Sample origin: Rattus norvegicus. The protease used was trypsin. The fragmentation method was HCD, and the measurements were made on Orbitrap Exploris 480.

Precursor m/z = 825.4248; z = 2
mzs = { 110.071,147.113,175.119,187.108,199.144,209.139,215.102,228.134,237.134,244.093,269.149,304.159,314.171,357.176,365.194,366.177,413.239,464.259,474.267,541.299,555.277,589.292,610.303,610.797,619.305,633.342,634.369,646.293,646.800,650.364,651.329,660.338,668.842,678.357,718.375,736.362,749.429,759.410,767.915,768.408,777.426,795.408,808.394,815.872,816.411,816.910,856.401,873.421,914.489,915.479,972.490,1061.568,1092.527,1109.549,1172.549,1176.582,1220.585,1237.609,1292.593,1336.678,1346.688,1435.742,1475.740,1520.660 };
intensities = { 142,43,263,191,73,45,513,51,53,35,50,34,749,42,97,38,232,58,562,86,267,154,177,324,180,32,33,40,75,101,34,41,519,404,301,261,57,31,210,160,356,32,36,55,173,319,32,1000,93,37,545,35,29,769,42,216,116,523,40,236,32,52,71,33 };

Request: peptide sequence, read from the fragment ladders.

The precursor is at m/z 825.4248, its charge is 2+, and its neutral mass is 1648.835 Da.

y series | from C-terminus | start H2O + H+ (19.018):
y1 175.119: +156.101 = R
y2 304.159: +129.040 = E
y4 474.267: +170.108 = a gap that fits A + V, or G + L/I (order open)
y5 589.292: +115.025 = D
y6 736.362: +147.070 = F
y7 873.421: +137.059 = H
y8 972.490: +99.069 = V
y9 1109.549: +137.059 = H
y10 1237.609: +128.060 = Q
y11 1336.678: +99.069 = V
y12 1435.742: +99.064 = V
Delta mass, final y ion to intact peptide (MH+): 214.10 = a gap that fits D + V (order open)

Reading the b ions from the N-terminus, with a proton (1.007) as the start:
b2 215.102: +214.095 = a gap that fits D + V (order open)
b3 314.171: +99.069 = V
b4 413.239: +99.068 = V
b5 541.299: +128.060 = Q
b6 678.357: +137.058 = H
b7 777.426: +99.069 = V
b8 914.489: +137.063 = H
b10 1176.582: +262.093 = a gap that fits C(+45.99) + L/I, or D + F, or M + M (order open)
b12 1346.688: +170.106 = a gap that fits A + V, or G + L/I (order open)
b13 1475.740: +129.052 = E
Whole peptide (MH+, less water) minus the last b ion: 156.09 = R

These steps get as far as [214.095 Da]VVQHVHFD[170.106 Da]ER, leaving the gaps open.

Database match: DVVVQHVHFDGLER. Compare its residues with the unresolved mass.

DV accounts for the 214.095 gap (calc. 214.095).
GL accounts for the 170.106 gap (calc. 170.106).
Total: 1648.832 Da calculated, 1648.835 Da from the precursor.

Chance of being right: 99%
Fragment ions:
175.12 y_1
304.16 y_2
474.27 y_4
589.29 y_5
736.36 y_6
873.42 y_7
972.49 y_8
1109.55 y_9
555.28 y_9++
1237.61 y_10
619.31 y_10++
1336.68 y_11
668.84 y_11++
1435.74 y_12
718.38 y_12++
767.92 y_13++
215.10 b_2
314.17 b_3
413.24 b_4
541.30 b_5
678.36 b_6
777.43 b_7
914.49 b_8
1176.58 b_10
1346.69 b_12
1475.74 b_13
856.40 y_7-NH3
1092.53 y_9-NH3
1220.59 y_10-NH3
610.30 y_10-H2O++
610.80 y_10-NH3++
759.41 b_7-H2O
187.11 a_2
650.36 a_6
749.43 a_7
816.41 parent-H2O++
816.91 parent-NH3++
199.14 int. VV
209.14 int. HV-CO
228.13 int. VQ
237.13 int. HV
365.19 int. VQH
464.26 int. VVQH
110.07 Imm-H